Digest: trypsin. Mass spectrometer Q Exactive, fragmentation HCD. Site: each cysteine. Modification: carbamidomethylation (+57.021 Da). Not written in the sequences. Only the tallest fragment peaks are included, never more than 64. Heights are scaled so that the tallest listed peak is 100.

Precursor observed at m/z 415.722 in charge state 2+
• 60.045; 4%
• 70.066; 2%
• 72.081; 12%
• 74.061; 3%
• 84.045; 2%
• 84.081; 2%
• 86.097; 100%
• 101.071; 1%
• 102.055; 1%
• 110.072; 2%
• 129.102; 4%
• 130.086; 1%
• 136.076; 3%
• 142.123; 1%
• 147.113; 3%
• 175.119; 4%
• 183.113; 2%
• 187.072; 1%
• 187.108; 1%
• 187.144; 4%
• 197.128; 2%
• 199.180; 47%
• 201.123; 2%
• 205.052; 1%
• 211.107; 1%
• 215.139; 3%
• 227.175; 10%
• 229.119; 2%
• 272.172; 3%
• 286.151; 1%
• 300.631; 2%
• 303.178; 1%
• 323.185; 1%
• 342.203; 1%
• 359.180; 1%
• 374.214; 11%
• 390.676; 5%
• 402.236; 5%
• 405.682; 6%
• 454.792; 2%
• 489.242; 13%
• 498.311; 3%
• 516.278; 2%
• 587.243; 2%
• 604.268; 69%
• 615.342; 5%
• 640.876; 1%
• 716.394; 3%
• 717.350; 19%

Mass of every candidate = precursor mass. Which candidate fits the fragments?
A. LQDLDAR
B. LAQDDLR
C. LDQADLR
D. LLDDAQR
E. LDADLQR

Candidate D. For the b and y ions, the match counts are 3 for A, 3 for B, 4 for C, 9 for D and 5 for E.

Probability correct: 99%
Interpreted peaks:
* 84.045 = Imm-Q-NH3
* 86.097 = Imm-L/I
* 101.071 = Imm-Q
* 175.119 = y1
* 187.072 = internal-DA
* 199.180 = a2
* 201.123 = internal-LD-CO
* 227.175 = b2
* 229.119 = internal-LD
* 286.151 = y2-NH3
* 303.178 = y2
* 342.203 = b3
* 359.180 = y6++
* 374.214 = y3
* 489.242 = y4
* 587.243 = y5-NH3
* 604.268 = y5
* 717.350 = y6